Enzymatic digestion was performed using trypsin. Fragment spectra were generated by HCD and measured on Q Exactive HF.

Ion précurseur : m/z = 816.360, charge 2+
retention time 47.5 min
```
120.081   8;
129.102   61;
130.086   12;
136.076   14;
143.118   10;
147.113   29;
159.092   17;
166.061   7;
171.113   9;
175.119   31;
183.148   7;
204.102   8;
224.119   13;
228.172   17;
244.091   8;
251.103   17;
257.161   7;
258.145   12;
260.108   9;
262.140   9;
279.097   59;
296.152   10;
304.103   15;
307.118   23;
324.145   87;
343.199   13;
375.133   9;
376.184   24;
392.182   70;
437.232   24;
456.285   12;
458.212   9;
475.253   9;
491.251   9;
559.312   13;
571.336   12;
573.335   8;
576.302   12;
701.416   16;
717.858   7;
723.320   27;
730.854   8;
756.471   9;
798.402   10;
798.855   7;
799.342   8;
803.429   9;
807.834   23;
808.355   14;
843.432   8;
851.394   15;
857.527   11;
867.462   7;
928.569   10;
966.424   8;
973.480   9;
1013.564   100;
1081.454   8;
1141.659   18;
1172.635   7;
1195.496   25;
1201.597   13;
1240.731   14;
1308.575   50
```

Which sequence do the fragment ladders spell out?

With a charge of 2+, the precursor at m/z 816.360 amounts to 1630.705 Da as a neutral molecule.

The y series is read from the C-terminus and starts from water plus a proton (19.018):
y1 147.113: +128.095 = K
y2 262.140: +115.027 = D
y3 376.184: +114.044 = N
y4 475.253: +99.069 = V
y5 576.302: +101.049 = T
y? 851.394: +275.092 = a mass that would fit M(+15.99) + Q
y? 966.424: +115.030 = D
y? 1081.454: +115.030 = D
y? 1195.496: +114.042 = N
y? 1308.575: +113.079 = L/I
Intact peptide (MH+) less the final y ion: 323.14 = a mass that would fit H + W

b-ion series, N-terminus onward, starting at 1.007 (a proton):
b2 324.145: +323.138 = a mass that would fit H + W
b3 437.232: +113.087 = L/I

So far the sequence reads (323.138 Da)LNDD(275.092 Da)TVNDK, with masses in place of the unread parts. Leu and Ile weigh the same, so both are written L.

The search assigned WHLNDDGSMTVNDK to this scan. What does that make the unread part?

The gap of 323.138 is WH, calculated 323.138.
The gap of 275.092 is GSM, calculated 275.094.
Peptide mass: 1630.705 Da (calculated).

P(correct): 99%
Identified fragments: 324.145 = b2, 129.102 = y1-H2O, 1308.575 = y12, 147.113 = y1, 723.320 = y13++, 1195.496 = y11, 376.184 = y3, 437.232 = b3, 159.092 = immonium W, 851.394 = y8, 576.302 = y5, 130.086 = y1-NH3, 296.152 = a2, 262.140 = y2, 475.253 = y4, 966.424 = y9, 1081.454 = y10
Further peaks fit a co-eluting peptide: DYIVKPLTENALQK, charge 2, m/z 816.45; its peaks: 279.097 = b2, 392.182 = b3, 491.251 = b4, 573.335 = y5, 803.429 = y7, 1013.564 = y9, 1141.659 = y10, 1240.731 = y11